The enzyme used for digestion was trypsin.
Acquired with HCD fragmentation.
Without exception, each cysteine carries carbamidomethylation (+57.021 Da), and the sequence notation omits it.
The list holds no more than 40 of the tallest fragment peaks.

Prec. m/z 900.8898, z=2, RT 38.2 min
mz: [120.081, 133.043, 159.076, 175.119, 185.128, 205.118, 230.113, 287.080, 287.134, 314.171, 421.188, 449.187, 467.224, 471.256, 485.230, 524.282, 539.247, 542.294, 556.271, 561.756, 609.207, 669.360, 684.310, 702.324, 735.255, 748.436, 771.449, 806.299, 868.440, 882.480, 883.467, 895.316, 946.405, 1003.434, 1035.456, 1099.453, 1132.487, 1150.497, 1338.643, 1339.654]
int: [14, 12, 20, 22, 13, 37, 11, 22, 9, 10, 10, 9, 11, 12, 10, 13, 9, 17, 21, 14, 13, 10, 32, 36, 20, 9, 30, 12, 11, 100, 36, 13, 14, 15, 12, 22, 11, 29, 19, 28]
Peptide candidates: {"LAGTQACPM(ox)GFCGSAASV": 0.90}
Modified residues: oxidation on M9
Molecular formula: C73H117N21O26S3
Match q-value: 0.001
Measured neutral mass: 1799.765 Da
Fragment assignments: 120.081 is immonium F | 133.043 is immonium C(cam) | 185.128 is b2 | 205.118 is y2 | 230.113 is internal AGT | 287.134 is internal GTQ | 449.187 is internal PM(ox)GF | 471.256 is b5 | 524.282 is b6-18 | 542.294 is b6 | 684.310 is b7-18 | 702.324 is b7 | 946.405 is b9 | 1003.434 is b10 | 1035.456 is y11-64 | 1099.453 is y11 | 1132.487 is b11-18 | 1150.497 is b11